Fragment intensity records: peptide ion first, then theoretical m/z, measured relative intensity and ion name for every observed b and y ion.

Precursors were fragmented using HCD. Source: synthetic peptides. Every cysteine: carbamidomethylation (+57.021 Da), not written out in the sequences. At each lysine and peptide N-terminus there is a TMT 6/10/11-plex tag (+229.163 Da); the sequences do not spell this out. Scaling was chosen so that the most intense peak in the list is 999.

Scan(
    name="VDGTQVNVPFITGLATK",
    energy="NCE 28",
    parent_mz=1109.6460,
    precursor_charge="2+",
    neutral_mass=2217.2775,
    mzs=np.array([329.239, 376.276, 444.266, 477.323, 548.361, 602.335, 718.466, 730.393, 819.514, 829.462, 932.598, 943.505, 1042.573, 1176.719, 1275.787, 1389.830, 1399.778, 1488.899, 1500.826, 1670.932, 1775.026]),
    intensities=np.array([140, 170, 440, 230, 150, 130, 120, 180, 200, 300, 80, 300, 999, 929, 120, 200, 130, 110, 70, 50, 70]),
    ann=["b1+", "y1+", "b2+", "y2+", "y3+", "b4+", "y5+", "b5+", "y6+", "b6+", "y7+", "b7+", "b8+", "y9+", "y10+", "y11+", "b11+", "y12+", "b12+", "b14+", "y15+"]
)

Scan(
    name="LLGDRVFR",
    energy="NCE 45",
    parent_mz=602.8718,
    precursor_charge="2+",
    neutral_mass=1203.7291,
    mzs=np.array([175.119, 289.182, 322.187, 343.254, 392.748, 421.256, 456.338, 513.360, 515.816, 577.357, 628.387, 692.384, 862.489]),
    intensities=np.array([999, 70, 230, 969, 270, 659, 460, 220, 110, 240, 869, 20, 30]),
    ann=["y1+", "y4++", "y2+", "b1+", "b5++", "y3+", "b2+", "b3+", "b7++", "y4+", "b4+", "y5+", "y7+"]
)

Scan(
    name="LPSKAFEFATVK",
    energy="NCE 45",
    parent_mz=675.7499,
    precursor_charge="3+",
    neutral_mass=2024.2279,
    mzs=np.array([343.254, 376.276, 440.307, 442.802, 475.344, 478.321, 527.339, 551.855, 576.392, 616.376, 647.429, 689.910, 725.429, 793.471, 794.497, 841.998, 884.597, 923.540, 955.634, 1070.608, 1141.646, 1231.745]),
    intensities=np.array([999, 939, 50, 160, 370, 170, 90, 100, 400, 370, 300, 140, 90, 60, 240, 140, 40, 170, 40, 90, 100, 70]),
    ann=["b1+", "y1+", "b2+", "b4++", "y2+", "b5++", "b3+", "b6++", "y3+", "b7++", "y4+", "b8++", "b9++", "y10++", "y5+", "y11++", "b4+", "y6+", "b5+", "y7+", "y8+", "b7+"]
)

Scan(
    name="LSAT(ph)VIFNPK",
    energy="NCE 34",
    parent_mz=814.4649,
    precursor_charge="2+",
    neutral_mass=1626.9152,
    mzs=np.array([343.254, 376.276, 430.286, 473.328, 501.323, 587.371, 734.440, 847.524, 894.490, 946.592, 1041.558, 1155.601]),
    intensities=np.array([739, 330, 120, 659, 130, 999, 190, 100, 30, 100, 20, 30]),
    ann=["b1+", "y1+", "b2+", "y2+", "b3+", "y3+", "y4+", "y5+", "b6+", "y6+", "b7+", "b8+"]
)